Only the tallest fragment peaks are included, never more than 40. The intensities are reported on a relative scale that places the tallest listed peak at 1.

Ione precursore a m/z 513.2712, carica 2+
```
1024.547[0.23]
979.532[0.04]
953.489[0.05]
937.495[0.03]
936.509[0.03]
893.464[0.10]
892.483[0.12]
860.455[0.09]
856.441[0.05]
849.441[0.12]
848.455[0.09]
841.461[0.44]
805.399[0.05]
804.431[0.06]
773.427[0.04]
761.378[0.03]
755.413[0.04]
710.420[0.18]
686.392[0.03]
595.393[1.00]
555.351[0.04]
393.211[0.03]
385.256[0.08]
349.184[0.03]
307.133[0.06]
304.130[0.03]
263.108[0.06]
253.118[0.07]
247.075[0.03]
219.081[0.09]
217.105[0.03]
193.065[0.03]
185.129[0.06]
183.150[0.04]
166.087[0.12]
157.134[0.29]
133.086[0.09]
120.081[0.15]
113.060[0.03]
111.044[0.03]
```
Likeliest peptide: KLLAEMSSF (good)
Monoisotopic mass: 1024.5263 Da
Error: +1.5 ppm
Explained intensity: 14%
Bonds covered: 4 of 8
Interpreted peaks: F immonium (120.081); y1 (166.087); y2 (253.118); b5 (555.351); b6 (686.392); b7-H2O (755.413); b7 (773.427); b8 (860.455)
Further peaks fit a co-eluting peptide: AIMDPLPLR (2+), giving b2 (185.129); y3 (385.256); y5 (595.393); y6 (710.420); y7 (841.461)

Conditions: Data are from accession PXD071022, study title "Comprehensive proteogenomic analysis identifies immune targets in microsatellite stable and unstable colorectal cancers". The sample was sourced from Homo sapiens. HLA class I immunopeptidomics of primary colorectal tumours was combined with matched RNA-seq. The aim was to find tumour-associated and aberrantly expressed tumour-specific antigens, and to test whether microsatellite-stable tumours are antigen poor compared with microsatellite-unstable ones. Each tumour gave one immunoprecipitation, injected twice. Sample conditions: material: primary tumor tissue (colon); clinical group: gastrointestinal stromal tumor; extract: HLA class I peptides (W6/32 immunoprecipitation). Digestion enzyme: none used. Which instrument? Orbitrap Ascend.